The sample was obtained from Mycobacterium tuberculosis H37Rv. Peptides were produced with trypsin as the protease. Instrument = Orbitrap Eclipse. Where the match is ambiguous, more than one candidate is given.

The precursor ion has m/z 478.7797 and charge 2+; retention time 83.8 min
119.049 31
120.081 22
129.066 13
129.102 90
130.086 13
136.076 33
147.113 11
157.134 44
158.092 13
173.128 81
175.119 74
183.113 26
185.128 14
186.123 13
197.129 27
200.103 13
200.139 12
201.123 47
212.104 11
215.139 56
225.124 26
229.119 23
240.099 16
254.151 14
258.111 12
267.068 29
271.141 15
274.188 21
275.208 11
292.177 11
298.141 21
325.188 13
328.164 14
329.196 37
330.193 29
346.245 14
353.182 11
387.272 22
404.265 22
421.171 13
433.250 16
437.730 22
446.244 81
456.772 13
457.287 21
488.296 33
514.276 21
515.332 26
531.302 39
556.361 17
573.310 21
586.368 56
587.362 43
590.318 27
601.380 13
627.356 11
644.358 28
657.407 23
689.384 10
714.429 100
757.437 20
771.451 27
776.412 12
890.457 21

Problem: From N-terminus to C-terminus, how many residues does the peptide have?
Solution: It contains 9 residues.

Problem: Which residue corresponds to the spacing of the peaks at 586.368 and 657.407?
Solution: Observed difference: 71.039. Matching residue: alanine (A). Residue mass: 71.037.

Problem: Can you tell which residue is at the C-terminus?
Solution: That is arginine (R).

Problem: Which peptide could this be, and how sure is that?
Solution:
1. ELGAAQIVR (confidence 0.99)

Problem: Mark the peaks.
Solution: 158.09 [y1-NH3], 175.12 [y1], 200.10 [int(GAA)], 215.14 [a2], 225.12 [b2-H2O], 271.14 [int(AAQ)], 274.19 [y2], 328.16 [int(GAAQ)], 353.18 [b4-H2O], 387.27 [y3], 515.33 [y4], 586.37 [y5], 657.41 [y6], 714.43 [y7]
Looks chimeric with: LDSINGGSVEDAKK/3 at m/z 478.25, with 147.11 [y1], 229.12 [b2], 275.21 [y2], 346.25 [y3], 590.32 [y5], 689.38 [y6], 890.46 [y9]